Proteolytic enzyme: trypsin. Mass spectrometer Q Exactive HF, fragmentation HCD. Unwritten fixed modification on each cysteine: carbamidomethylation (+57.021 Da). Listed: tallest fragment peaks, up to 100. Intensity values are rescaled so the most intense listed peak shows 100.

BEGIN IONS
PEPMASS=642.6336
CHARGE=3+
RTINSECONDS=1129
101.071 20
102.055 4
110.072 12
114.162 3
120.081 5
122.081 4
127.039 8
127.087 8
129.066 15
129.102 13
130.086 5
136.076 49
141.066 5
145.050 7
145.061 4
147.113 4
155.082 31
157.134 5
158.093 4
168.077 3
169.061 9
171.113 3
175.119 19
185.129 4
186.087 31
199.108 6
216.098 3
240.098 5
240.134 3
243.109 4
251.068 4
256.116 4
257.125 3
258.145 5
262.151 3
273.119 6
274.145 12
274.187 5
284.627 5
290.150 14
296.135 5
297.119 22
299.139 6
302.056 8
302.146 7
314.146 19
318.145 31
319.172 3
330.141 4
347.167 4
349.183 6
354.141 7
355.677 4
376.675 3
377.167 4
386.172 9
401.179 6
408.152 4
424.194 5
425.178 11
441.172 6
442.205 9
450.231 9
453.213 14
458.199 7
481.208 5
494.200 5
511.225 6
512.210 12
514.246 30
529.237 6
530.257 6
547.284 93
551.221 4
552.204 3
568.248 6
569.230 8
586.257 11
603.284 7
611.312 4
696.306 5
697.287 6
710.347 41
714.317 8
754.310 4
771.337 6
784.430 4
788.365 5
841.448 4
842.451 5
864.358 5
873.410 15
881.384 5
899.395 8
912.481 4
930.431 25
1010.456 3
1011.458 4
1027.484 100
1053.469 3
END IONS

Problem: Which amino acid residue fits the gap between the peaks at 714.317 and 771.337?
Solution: With a residue mass of 57.021, glycine (G) matches the gap of 57.020.

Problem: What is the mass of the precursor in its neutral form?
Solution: It is 1924.879 Da, since (m/z − 1.00728) × 3 gives that value.

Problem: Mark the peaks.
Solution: 1027.484: y_9; 547.284: y_5; 136.076: Y immonium; 710.347: y_6; 318.145: internal PGY; 155.082: internal PG; 186.087: b_2; 514.246: y_9^2; 930.431: y_8; 297.119: b_3-17; 101.071: a_1; 314.146: b_3; 175.119: y_1; 873.410: y_7; 512.210: b_5-17; 274.145: y_5^2; 425.178: b_4-17; 586.257: b_6; 450.231: y_4; 442.205: b_4; 169.061: b_2-17; 714.317: b_7; 899.395: b_9; 569.230: b_6-17; 127.087: internal PG-28; 568.248: b_6-18; 529.237: b_5; 771.337: b_8; 530.257: y_5-17; 199.108: internal PT; 697.287: b_7-17; 511.225: b_5-18; 273.119: internal QSG; 401.179: internal GQQS; 349.183: y_3; 696.306: b_7-18; 881.384: b_9-18; 424.194: b_4-18; 296.135: b_3-18; 481.208: internal PGYY; 754.310: b_8-17; 243.109: internal GQG; 158.093: a_2; 330.141: internal SGQG; 347.167: y_6-17^2; 145.061: internal SG; 1011.458: y_9-17+i; 355.677: y_6^2; 168.077: b_2-18; 262.151: y_2; 1053.469: b_11; 257.125: internal QQ; 171.113: internal PT-28; 1010.456: y_9-17; 216.098: internal QS

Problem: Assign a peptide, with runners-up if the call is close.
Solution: QGQQSGQGQPGYYPTSSR [near certain]

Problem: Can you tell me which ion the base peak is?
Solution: m/z 1027.484 is assigned as y_9, that is, the last 9 residues (PGYYPTSSR), charge 1+.

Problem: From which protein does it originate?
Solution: Glutenin (Glu1Bx6, A0A1B0Z3C8, Triticum aestivum), residues 294 to 311; it is shared, with other genes numbering 4.

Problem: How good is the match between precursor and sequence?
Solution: The expected m/z is 642.6294, making the error +6.5 ppm.